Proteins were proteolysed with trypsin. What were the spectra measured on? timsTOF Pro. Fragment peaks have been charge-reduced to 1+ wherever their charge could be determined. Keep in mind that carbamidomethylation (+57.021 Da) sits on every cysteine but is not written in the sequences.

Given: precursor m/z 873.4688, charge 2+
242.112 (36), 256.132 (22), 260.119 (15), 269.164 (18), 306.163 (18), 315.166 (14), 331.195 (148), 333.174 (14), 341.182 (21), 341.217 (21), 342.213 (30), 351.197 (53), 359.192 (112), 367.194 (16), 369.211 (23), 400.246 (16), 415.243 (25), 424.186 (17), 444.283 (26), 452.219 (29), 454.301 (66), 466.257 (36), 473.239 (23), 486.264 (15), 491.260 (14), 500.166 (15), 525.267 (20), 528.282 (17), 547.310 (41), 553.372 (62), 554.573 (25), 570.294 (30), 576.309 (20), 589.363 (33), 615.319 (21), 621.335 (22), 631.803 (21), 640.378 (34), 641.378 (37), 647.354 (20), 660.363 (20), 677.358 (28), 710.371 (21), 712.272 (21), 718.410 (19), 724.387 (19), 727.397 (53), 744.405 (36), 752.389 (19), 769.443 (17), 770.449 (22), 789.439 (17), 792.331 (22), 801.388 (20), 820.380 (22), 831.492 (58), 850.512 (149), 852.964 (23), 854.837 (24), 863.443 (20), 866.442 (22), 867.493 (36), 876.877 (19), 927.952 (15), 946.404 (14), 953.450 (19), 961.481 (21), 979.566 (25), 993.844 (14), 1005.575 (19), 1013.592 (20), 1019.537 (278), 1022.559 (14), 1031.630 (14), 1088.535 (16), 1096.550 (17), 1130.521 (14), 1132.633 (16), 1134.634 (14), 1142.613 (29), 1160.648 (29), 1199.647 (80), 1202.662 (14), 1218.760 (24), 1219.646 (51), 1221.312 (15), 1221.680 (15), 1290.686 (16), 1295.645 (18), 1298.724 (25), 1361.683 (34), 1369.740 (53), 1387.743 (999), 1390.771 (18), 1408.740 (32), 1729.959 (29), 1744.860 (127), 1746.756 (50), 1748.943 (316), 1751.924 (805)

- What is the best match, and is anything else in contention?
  {"TTGVPASLPVEFTIDAK": 0.99}

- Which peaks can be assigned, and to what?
  242.112,b3-H2O+
260.119,b3+
315.166,y3-H2O+
331.195,a4+
333.174,y3+
341.182,b4-H2O+
359.192,b4+
369.211,internal-PASL
473.239,internal-PVEF
547.310,y5+
677.358,y6-NH3+
727.397,b8+
1019.537,y9+
1132.633,y10+
1199.647,b12+
1219.646,y11+
1290.686,y12+
1369.740,y13-H2O+
1387.743,y13+

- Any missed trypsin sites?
  No missed cleavages.